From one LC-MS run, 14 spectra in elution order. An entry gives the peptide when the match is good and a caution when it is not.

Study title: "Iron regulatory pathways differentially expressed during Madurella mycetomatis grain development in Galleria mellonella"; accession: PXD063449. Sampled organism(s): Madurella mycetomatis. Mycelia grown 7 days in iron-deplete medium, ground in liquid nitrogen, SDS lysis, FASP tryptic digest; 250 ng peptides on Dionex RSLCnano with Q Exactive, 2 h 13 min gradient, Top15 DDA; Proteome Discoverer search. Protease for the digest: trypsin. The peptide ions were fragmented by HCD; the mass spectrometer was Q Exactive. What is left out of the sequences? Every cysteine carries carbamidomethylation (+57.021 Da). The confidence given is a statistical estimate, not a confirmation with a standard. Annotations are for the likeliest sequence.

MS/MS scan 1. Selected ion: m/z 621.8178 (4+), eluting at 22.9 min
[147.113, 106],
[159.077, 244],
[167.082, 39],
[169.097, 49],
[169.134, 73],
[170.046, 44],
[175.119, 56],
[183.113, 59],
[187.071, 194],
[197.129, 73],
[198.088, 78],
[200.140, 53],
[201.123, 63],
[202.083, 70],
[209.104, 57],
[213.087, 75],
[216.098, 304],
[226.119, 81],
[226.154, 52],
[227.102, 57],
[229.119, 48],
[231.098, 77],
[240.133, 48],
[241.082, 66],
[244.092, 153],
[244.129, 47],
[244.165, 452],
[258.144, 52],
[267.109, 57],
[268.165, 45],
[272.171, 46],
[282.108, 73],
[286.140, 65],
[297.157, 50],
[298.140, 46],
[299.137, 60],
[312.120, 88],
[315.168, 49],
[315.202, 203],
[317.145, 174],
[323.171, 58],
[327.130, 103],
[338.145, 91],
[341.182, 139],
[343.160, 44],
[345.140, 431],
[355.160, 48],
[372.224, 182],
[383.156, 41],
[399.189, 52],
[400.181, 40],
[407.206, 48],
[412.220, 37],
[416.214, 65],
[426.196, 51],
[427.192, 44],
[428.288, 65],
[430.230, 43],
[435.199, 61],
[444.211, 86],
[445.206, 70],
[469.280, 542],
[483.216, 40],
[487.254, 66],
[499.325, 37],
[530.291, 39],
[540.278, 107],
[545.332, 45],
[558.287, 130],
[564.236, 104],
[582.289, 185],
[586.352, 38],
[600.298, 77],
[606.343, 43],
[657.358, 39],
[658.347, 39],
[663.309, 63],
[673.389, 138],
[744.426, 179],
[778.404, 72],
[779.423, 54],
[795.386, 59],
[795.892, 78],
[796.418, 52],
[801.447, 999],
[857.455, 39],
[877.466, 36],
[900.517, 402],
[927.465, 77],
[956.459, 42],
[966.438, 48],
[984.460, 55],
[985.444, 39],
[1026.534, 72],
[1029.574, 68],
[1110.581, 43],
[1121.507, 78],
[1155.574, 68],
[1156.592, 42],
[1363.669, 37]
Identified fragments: 469.280 [y4], 582.289 [b6-H2O], 372.224 [y3], 147.113 [y1], 312.120 [b3-H2O], 795.892 [y14²⁺ M+1], 600.298 [b6], 927.465 [y8], 231.098 [a2], 1026.534 [y9], 778.404 [b8-H2O], 1155.574 [y10], 241.082 [b2-H2O], 795.386 [y14²⁺], 796.418 [b8], 258.144 [y2-NH3], 383.156 [b4-H2O], 1363.669 [y12], 877.466 [b9-H2O]
Leading candidate: EEAAKAPVVPEAHEVGTYHPPQK
Posterior probability: 99%
Runners-up: n/a

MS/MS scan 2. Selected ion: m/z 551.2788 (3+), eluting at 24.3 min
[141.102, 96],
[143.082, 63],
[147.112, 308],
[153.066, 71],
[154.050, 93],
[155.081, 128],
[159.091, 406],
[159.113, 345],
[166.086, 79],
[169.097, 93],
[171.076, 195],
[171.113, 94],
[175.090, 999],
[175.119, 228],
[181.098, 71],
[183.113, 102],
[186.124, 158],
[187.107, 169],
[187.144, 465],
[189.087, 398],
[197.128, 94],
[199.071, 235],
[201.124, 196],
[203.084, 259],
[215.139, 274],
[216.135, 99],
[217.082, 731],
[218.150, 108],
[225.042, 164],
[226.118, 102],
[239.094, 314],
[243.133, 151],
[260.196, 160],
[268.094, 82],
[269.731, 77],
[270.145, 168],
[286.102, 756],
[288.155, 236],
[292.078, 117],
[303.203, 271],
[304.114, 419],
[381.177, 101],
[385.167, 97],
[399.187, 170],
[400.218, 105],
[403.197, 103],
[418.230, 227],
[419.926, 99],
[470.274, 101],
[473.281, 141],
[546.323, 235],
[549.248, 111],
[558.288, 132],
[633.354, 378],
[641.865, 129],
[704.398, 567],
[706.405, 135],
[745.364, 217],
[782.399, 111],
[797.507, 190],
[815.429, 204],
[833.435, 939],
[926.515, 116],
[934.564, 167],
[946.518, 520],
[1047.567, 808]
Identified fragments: 175.090 [a2], 833.435 [y8], 1047.567 [y10], 286.102 [int(SES-H2O)], 704.398 [y7], 946.518 [y9], 304.114 [int(SES)], 633.354 [y6], 147.112 [y1], 303.203 [y3], 203.084 [b2], 288.155 [int(SVT)], 546.323 [y5], 418.230 [y4], 815.429 [y8-H2O], 270.145 [int(SVT-H2O)], 400.218 [y4-H2O]
Leading candidate: AMSESVTIEASKDGVK
Posterior probability: 99%
Runners-up: n/a

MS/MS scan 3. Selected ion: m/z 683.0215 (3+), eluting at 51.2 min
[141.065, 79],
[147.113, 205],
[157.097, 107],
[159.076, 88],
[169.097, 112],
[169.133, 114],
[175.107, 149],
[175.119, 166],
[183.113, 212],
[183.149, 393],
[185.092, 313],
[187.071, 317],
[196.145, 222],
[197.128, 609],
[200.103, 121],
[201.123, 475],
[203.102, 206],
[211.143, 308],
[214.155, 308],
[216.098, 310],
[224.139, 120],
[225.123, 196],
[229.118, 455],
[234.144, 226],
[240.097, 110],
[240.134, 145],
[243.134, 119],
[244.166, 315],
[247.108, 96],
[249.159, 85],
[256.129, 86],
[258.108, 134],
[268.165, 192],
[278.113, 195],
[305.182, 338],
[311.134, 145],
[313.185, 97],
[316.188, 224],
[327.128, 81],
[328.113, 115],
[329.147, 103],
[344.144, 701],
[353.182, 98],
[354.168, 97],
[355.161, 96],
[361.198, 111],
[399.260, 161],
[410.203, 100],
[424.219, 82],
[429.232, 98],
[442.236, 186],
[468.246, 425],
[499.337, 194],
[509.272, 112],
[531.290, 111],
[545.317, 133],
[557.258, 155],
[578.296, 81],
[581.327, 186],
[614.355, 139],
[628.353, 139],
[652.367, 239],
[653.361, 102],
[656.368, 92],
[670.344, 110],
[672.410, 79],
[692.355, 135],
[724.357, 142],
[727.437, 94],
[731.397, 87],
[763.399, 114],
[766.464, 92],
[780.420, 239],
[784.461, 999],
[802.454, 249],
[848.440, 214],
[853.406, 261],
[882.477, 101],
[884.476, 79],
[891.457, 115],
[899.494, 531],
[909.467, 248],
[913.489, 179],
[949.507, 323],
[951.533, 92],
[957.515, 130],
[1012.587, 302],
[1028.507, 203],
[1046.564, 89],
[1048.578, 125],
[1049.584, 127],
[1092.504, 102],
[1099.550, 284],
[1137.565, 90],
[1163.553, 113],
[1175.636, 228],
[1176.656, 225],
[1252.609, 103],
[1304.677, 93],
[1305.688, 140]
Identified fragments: 784.461 [y7], 899.494 [y8], 244.166 [y2], 214.155 [a2], 1012.587 [y9], 853.406 [b8-H2O], 1175.636 [y10], 147.113 [y1], 225.123 [b2-NH3], 499.337 [y4], 442.236 [int(GLDR)], 724.357 [b7-H2O], 1305.688 [y11 M+1], 614.355 [y5], 224.139 [b2-H2O], 509.272 [b5-H2O], 882.477 [y8-NH3], 410.203 [b4-H2O], 353.182 [b3-H2O], 354.168 [b3-NH3], 727.437 [y6], 1304.677 [y11], 766.464 [y7-H2O]
Leading candidate: QIEGVSQEYLDGLDRVPK with an M+1 precursor
Posterior probability: 99%
Runners-up: n/a

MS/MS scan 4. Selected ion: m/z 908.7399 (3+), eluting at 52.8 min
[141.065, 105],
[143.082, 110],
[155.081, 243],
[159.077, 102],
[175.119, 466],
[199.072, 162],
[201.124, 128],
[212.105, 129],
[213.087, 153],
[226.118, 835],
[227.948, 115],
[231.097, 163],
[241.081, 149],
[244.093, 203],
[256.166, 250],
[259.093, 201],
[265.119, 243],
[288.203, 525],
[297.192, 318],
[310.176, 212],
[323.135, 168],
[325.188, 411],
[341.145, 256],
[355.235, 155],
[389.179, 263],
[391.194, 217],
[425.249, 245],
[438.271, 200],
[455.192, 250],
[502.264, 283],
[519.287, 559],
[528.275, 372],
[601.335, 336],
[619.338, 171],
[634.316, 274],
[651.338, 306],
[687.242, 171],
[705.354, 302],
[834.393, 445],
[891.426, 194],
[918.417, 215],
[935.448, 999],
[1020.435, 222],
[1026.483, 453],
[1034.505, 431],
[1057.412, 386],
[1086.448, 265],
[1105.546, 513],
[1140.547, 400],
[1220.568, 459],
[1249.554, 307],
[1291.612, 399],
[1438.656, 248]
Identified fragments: 935.448 [y8], 226.118 [int(PGA)], 519.287 [y4], 1105.546 [y10], 175.119 [y1], 1220.568 [y11], 834.393 [y7], 1034.505 [y9], 325.188 [b4], 1291.612 [y12], 297.192 [a4], 705.354 [y6], 502.264 [y4-NH3], 634.316 [y5], 1086.448 [y20²⁺], 155.081 [int(PG)], 391.194 [y3], 918.417 [y8-NH3], 231.097 [int(TE)], 213.087 [int(TE-H2O)], 201.124 [int(VT)]
Leading candidate: GGLPGAVGSN(+0.98)DDDEFADAVTEADKTDR with an M+1 precursor
Posterior probability: 65%
Runners-up: GGLPGAVGSNDDDEFADAVTEADKTDR with an M+2 precursor (25%)

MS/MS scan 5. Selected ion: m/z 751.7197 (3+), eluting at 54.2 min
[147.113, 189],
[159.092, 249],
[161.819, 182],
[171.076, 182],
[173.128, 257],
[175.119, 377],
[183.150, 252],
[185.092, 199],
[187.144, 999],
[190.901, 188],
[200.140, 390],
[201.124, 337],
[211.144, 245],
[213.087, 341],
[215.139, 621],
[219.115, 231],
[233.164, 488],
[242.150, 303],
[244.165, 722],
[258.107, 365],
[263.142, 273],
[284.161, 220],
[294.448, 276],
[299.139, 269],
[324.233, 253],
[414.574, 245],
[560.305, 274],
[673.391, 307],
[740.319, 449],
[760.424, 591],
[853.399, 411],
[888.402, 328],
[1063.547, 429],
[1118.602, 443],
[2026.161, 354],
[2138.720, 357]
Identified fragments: 187.144 [a2], 244.165 [y2], 215.139 [b2], 760.424 [y7], 1118.602 [y11], 888.402 [b8], 673.391 [y6], 560.305 [y5], 147.113 [y1]
Leading candidate: TIQESTNNFVGTSISLTSQPK with an M+1 precursor
Posterior probability: 90%
Runners-up: n/a

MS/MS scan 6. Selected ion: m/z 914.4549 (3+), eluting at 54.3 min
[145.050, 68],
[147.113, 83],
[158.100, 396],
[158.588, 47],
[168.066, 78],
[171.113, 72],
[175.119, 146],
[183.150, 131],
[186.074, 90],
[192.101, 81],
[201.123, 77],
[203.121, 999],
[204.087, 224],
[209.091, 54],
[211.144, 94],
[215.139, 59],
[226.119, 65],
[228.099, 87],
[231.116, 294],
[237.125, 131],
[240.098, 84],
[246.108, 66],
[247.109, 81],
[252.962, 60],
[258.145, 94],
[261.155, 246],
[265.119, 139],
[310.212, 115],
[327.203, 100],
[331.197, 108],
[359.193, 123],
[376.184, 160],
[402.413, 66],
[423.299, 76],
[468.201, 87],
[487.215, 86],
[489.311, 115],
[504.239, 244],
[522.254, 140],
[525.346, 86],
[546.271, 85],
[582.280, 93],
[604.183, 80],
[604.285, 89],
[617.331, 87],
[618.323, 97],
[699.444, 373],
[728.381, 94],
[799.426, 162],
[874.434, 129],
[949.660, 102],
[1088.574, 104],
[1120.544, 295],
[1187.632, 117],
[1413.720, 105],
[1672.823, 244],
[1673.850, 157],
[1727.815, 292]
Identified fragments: 203.121 [a2], 231.116 [b2], 261.155 [y2], 504.239 [y4], 1672.823 [y14], 376.184 [y3], 874.434 [y7], 359.193 [int(TKE)], 1088.574 [y9], 327.203 [int(PTK)], 258.145 [int(SGI)], 228.099 [int(TSG-H2O)], 617.331 [y5], 487.215 [y4-NH3], 147.113 [y1], 246.108 [int(TSG)]
Leading candidate: MVYTSGIISDPTKEETLEQLQDNK with an M+2 precursor
Posterior probability: 90%
Runners-up: n/a

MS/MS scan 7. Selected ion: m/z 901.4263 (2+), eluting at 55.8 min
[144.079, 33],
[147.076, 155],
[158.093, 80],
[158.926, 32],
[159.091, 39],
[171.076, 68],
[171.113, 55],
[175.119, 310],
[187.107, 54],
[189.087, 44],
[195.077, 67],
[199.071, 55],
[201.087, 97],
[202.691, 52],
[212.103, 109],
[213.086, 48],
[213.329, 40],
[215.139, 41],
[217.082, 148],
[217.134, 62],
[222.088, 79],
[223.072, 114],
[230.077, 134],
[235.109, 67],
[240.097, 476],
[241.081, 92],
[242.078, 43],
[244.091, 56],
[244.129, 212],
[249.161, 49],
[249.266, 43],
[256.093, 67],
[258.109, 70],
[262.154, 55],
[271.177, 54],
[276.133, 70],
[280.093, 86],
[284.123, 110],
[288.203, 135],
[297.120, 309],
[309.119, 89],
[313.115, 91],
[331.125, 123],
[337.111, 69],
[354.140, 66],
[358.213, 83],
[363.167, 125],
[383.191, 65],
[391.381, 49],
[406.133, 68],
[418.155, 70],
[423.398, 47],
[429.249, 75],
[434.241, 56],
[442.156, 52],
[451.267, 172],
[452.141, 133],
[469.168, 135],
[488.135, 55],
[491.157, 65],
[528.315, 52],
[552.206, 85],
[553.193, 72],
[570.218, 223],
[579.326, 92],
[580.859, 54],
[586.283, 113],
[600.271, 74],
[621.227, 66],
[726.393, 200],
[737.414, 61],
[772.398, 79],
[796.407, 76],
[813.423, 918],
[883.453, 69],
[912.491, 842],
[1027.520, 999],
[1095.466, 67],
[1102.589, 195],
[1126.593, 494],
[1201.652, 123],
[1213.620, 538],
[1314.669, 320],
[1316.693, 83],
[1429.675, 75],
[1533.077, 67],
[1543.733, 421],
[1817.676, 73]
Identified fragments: 1027.520 [y8], 813.423 [y6], 912.491 [y7], 1213.620 [y10], 1126.593 [y9], 240.097 [b2-H2O], 1543.733 [y14], 1314.669 [y11], 175.119 [y1], 297.120 [b3-H2O], 570.218 [b6-H2O], 726.393 [y5], 451.267 [y3], 217.082 [int(DT)], 469.168 [b5-H2O], 288.203 [y2], 230.077 [int(GGD)], 363.167 [int(SFQ)], 331.125 [int(GGDT)], 241.081 [b2-NH3], 579.326 [y4], 158.093 [y1-NH3], 258.109 [b2], 276.133 [int(FQ)], 171.076 [int(TS-H2O)], 235.109 [int(SF)], 354.140 [b4-H2O], 434.241 [y3-NH3], 199.071 [int(DT-H2O)], 187.107 [int(SV)], 271.177 [y2-NH3], 189.087 [int(TS)]
Leading candidate: EQGGDTSVDVSFQYLR with an M+1 precursor
Posterior probability: 99%
Runners-up: n/a

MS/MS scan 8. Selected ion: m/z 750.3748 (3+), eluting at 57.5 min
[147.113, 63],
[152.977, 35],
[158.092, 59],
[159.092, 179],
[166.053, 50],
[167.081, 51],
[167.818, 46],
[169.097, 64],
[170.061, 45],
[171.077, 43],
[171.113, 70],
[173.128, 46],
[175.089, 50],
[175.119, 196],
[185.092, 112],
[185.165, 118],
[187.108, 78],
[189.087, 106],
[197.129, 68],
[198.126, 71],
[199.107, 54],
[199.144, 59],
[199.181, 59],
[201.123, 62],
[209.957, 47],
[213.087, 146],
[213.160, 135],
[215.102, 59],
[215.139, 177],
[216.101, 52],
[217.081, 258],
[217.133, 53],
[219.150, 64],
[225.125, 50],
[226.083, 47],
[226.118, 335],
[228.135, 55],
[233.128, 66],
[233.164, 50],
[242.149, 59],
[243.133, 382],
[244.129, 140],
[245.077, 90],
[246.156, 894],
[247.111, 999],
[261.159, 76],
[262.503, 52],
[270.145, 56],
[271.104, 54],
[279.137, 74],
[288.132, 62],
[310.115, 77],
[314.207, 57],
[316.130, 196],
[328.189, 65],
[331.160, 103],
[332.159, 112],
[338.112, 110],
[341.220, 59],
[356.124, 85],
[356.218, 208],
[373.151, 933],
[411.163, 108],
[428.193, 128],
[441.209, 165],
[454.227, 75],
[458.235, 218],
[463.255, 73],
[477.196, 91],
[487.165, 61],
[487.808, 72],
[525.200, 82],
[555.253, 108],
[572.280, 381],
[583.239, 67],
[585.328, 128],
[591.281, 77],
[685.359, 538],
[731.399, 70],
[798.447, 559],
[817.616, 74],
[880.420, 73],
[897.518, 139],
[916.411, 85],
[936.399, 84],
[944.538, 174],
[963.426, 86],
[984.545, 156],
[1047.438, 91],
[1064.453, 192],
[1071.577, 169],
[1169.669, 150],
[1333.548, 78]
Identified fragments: 246.156 [y2], 798.447 [y7], 685.359 [y6], 572.280 [y5], 226.118 [b2-H2O], 458.235 [y4], 175.119 [y1], 1064.453 [b9], 1071.577 [y10], 441.209 [y4-NH3], 984.545 [y9], 244.129 [b2], 897.518 [y8], 555.253 [y5-NH3], 331.160 [b3], 1047.438 [b9-NH3], 477.196 [int(PYTD)], 936.399 [b8], 591.281 [b5], 341.220 [int(LLN)], 158.092 [y1-NH3]
Leading candidate: DKSPYTDEQLSSVLLNPDAR with an M+1 precursor
Posterior probability: 99%
Runners-up: n/a

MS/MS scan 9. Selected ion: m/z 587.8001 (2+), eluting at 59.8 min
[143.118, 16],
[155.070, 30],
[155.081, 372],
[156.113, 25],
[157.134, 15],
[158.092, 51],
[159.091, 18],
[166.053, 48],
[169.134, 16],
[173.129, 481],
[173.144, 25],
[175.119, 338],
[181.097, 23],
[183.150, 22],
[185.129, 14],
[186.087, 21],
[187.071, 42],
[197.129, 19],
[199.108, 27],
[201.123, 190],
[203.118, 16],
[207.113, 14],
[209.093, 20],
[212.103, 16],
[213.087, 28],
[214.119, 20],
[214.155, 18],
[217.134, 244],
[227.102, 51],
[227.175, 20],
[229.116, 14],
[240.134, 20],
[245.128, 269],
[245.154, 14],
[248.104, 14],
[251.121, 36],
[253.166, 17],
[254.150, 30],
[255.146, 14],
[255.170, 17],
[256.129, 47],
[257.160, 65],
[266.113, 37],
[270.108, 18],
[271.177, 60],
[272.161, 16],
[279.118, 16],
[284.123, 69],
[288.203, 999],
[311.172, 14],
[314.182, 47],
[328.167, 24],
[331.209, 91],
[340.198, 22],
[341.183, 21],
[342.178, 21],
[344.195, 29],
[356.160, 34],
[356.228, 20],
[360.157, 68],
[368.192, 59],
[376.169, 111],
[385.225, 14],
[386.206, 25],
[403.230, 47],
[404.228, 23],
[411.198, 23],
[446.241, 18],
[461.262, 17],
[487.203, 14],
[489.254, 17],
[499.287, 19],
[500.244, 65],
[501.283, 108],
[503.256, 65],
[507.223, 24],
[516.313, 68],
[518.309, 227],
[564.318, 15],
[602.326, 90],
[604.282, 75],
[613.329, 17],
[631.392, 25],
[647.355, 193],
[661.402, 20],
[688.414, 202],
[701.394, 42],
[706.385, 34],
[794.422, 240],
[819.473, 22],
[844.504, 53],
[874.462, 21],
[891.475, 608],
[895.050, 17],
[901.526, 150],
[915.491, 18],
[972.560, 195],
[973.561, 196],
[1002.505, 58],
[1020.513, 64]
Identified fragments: 288.203 [y2], 891.475 [y7], 155.081 [b2], 175.119 [y1], 245.128 [int(PF)], 217.134 [int(PF-CO)], 794.422 [y6], 647.355 [y5], 201.123 [int(ID-CO)], 376.169 [int(PFM)], 604.282 [int(PFMID)], 284.123 [b3], 360.157 [int(MID)], 516.313 [y4], 1020.513 [y8], 271.177 [y2-NH3], 1002.505 [y8-H2O], 158.092 [y1-NH3], 227.102 [int(PE)], 256.129 [a3], 403.230 [y3], 266.113 [b3-H2O], 251.121 [int(FM-CO)], 199.108 [int(PE-CO)], 386.206 [y3-NH3], 209.093 [int(PE-H2O)], 499.287 [y4-NH3], 446.241 [y7²⁺], 489.254 [int(PFMI)], 279.118 [int(FM)], 229.116 [int(ID)]
Leading candidate: GPEPFMIDIR
Posterior probability: 99%
Runners-up: n/a

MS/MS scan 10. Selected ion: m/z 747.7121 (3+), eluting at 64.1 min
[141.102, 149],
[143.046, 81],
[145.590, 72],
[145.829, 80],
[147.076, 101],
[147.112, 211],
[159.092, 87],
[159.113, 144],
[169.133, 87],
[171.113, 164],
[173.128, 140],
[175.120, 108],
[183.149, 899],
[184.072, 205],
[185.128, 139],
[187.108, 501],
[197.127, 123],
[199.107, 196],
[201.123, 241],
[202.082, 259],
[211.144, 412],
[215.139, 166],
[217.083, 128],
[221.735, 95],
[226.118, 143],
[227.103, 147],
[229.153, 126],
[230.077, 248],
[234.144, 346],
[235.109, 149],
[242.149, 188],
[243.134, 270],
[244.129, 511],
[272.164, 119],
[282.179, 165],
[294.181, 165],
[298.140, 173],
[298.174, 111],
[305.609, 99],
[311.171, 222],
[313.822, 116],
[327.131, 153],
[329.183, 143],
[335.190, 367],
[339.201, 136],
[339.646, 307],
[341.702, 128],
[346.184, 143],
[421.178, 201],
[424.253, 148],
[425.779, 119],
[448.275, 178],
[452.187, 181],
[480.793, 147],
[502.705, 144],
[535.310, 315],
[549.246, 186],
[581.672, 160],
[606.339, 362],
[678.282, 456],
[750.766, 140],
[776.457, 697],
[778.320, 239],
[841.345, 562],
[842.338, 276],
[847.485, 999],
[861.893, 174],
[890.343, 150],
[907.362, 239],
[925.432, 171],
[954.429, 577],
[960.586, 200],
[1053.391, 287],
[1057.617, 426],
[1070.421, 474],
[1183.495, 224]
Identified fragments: 847.485 [y9], 776.457 [y8], 1070.421 [b9], 678.282 [int(PEANHE)], 1057.617 [y11], 335.190 [y3], 606.339 [y6], 234.144 [y2], 535.310 [y5], 1053.391 [b9-NH3], 202.082 [a2], 230.077 [b2], 907.362 [b8], 778.320 [b7], 1183.495 [b10], 147.112 [y1], 960.586 [y10], 242.149 [int(IAG)], 549.246 [int(PEANH)], 452.187 [int(EANH)], 448.275 [y4], 298.140 [int(PEA)], 282.179 [int(PIA)], 327.131 [b3], 890.343 [b8-NH3], 424.253 [y9²⁺], 480.793 [y10²⁺], 329.183 [int(GLAS)], 339.201 [int(PIAG)], 159.092 [y3-H2O²⁺]
Leading candidate: NDPEANHEYLPIAGLASLTSK with an M+1 precursor
Posterior probability: 99%
Runners-up: n/a

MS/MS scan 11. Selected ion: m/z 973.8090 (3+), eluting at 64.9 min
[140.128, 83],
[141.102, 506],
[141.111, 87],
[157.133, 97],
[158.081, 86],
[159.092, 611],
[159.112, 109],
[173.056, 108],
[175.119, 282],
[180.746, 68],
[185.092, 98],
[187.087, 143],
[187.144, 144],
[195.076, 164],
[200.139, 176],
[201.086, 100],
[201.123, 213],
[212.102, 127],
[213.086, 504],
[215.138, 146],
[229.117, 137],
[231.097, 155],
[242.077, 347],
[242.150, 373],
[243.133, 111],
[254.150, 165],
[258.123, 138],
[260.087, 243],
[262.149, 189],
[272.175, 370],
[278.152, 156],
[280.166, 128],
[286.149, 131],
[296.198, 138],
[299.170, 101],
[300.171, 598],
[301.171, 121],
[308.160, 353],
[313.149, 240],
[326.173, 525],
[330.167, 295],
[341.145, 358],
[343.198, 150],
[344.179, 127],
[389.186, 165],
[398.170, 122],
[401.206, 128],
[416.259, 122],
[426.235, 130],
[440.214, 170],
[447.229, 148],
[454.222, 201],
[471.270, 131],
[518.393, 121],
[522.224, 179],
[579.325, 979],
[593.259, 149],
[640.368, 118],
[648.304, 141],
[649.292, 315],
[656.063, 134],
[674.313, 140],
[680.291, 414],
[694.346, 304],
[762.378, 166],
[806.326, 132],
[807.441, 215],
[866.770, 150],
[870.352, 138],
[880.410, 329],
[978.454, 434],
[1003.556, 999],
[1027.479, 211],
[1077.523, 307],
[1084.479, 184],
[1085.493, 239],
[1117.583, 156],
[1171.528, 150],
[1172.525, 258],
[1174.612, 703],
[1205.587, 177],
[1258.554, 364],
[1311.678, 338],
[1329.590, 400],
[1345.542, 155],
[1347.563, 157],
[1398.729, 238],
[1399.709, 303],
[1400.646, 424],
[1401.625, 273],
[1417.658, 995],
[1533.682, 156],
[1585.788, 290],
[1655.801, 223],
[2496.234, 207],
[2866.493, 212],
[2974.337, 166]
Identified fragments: 1003.556 [y8], 579.325 [y4], 1174.612 [y10], 326.173 [b3-H2O], 213.086 [b2-H2O], 1311.678 [y11], 694.346 [y5], 330.167 [int(TVE)], 175.119 [y1], 1398.729 [y12], 1655.801 [y15], 807.441 [y6], 454.222 [b4-H2O], 1117.583 [y9], 231.097 [b2], 343.198 [int(TIQ)], 286.149 [y2-NH3], 344.179 [b3], 416.259 [y3], 299.170 [int(QVA)]
Leading candidate: ETIQVATVEYEAGESHGNPVIDYLQR with an M+1 precursor
Posterior probability: 99%
Runners-up: n/a

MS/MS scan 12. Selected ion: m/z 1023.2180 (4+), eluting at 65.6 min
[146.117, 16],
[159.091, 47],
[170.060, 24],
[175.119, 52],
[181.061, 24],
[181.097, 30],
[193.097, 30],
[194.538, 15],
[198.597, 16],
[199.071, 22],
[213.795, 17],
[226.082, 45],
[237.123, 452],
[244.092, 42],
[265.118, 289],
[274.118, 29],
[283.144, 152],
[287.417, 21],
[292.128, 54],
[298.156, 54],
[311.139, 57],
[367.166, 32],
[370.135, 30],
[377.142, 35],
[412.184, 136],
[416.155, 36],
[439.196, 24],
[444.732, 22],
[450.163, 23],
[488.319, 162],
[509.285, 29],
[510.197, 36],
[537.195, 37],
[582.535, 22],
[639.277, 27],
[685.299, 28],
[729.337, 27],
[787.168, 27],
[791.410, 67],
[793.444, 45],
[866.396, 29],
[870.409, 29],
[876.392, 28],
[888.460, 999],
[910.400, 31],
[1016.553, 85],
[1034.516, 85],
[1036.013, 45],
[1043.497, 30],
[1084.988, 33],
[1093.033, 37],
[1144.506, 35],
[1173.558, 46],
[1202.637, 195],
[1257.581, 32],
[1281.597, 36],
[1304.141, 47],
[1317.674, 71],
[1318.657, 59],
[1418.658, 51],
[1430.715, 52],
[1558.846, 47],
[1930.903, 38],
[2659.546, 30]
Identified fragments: 888.460 [y8], 237.123 [a2], 265.118 [b2], 1202.637 [y10], 488.319 [y4], 283.144 [int(YF-CO)], 412.184 [b3], 1016.553 [y9], 1034.516 [y18²⁺], 1317.674 [y11], 791.410 [y7], 311.139 [int(YF)], 292.128 [int(YQ)], 175.119 [y1], 1558.846 [y13], 159.091 [Imm-W], 1173.558 [y20²⁺], 226.082 [int(NE-H2O)], 244.092 [int(NE)], 416.155 [int(YDH)], 377.142 [int(GGDF)], 685.299 [b5-H2O], 439.196 [int(FYQ)], 444.732 [y8²⁺]
Leading candidate: TYFYQNESGYGGDFIYDHAEGDKIDWKPGMDLTVR with an M+2 precursor
Posterior probability: 90%
Runners-up: n/a

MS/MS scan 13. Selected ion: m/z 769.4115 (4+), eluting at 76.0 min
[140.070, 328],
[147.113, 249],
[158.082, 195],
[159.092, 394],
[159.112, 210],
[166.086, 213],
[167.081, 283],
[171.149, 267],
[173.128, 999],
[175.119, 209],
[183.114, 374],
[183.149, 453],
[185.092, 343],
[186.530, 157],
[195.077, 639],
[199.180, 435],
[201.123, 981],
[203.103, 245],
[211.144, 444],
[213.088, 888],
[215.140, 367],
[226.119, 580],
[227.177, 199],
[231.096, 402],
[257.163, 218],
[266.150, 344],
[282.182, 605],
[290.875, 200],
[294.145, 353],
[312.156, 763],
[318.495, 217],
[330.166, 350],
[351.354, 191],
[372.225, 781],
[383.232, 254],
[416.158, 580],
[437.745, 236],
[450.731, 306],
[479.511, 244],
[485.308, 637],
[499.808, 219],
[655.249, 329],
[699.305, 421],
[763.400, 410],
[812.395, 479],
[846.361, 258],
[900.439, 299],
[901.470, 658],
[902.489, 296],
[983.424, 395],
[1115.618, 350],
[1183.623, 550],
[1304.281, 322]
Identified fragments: 213.088 [b2-H2O], 372.225 [y3], 312.156 [b3-H2O], 901.470 [b23³⁺], 485.308 [y4], 416.158 [int(HYD)], 1183.623 [y10], 699.305 [int(PSVHYD)], 763.400 [y6], 231.096 [b2], 330.166 [b3], 450.731 [y7²⁺], 147.113 [y1], 203.103 [a2], 257.163 [y2-H2O]
Leading candidate: ETVVTVLTPIRYELEFPSVHYDLPQK with an M+1 precursor
Posterior probability: 90%
Runners-up: n/a

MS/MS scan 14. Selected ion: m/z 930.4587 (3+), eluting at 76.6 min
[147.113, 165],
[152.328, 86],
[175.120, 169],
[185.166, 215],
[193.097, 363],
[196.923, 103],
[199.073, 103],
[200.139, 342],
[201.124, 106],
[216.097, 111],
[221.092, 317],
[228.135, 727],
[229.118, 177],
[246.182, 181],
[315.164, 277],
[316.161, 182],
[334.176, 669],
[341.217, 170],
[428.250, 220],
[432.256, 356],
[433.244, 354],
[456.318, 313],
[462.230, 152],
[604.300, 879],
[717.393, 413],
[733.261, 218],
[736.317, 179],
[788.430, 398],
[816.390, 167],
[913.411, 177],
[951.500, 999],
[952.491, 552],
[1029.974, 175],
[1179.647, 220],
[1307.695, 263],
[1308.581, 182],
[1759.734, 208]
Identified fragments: 951.500 [y9], 604.300 [y6], 228.135 [int(NI)], 334.176 [b3], 717.393 [y7], 788.430 [y8], 193.097 [a2], 432.256 [y4], 433.244 [b4], 200.139 [int(NI-CO)], 221.092 [b2], 315.164 [int(TNV)], 316.161 [b3-H2O], 229.118 [int(VE)], 175.120 [y1], 216.097 [int(NT)], 201.124 [int(VT)]
Leading candidate: GYIVVDDYQNTNVENIYALGDVTGR with an M+1 precursor
Posterior probability: 85%
Runners-up: anything else (15%)